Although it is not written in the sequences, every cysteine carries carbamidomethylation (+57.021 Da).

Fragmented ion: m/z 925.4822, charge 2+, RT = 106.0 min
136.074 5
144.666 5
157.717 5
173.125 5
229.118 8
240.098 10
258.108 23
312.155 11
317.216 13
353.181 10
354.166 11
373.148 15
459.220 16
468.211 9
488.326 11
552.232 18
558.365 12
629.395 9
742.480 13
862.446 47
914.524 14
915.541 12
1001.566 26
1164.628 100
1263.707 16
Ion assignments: y3 +GLK (317.216) | y6 +AAV (558.365) | y7 +A (629.395) | y8 +I (742.480) | y10 +GD (914.524) | y11 +S (1001.566) | y12 +Y (1164.628) | y13 +V (1263.707) | b2 +QE (258.108) | b2-H2O (240.098) | b3-H2O (353.181) | b3-NH3 (354.166) | b4-H2O (468.211) | internal ID (229.118) | imm(Y) (136.074)
First choice: QEIDTVYSGDIAAAVGLK
Chance of being right: 99%
Alternative assignments: none
Bond coverage: 9 of 17 | Observed mass: 1848.950 Da | Order taken from the database: Q1-E2, I3-T5, G9-D10, A13-V15, G16-K18

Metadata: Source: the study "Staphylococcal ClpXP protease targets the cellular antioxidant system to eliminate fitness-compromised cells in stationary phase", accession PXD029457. Material from Staphylococcus aureus was analysed. Protease for the digest: trypsin. Instrument used: Orbitrap Fusion Lumos.